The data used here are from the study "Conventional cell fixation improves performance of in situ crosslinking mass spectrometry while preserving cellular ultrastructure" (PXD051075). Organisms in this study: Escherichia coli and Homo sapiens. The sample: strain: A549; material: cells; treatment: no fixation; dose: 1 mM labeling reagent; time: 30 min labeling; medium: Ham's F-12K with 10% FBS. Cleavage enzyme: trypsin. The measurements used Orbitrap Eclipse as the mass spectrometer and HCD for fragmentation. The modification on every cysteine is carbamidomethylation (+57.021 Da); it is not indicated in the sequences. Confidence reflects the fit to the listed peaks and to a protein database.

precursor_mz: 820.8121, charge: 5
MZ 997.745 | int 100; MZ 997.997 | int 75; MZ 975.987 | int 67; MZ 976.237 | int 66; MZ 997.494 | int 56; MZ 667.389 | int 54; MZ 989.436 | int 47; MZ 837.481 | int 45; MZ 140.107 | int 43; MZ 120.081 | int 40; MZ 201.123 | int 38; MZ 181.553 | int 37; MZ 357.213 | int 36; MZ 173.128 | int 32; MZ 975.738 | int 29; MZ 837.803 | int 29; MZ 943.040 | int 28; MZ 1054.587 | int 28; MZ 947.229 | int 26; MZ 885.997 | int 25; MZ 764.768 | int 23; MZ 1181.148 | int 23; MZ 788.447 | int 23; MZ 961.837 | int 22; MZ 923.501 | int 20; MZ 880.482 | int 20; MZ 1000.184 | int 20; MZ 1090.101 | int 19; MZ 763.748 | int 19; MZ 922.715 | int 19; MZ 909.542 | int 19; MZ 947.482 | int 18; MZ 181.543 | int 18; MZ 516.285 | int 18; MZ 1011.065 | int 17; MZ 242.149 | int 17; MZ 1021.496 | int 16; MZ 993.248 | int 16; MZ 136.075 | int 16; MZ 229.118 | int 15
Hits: no peptide assigned
Measured neutral mass: 4099.024 Da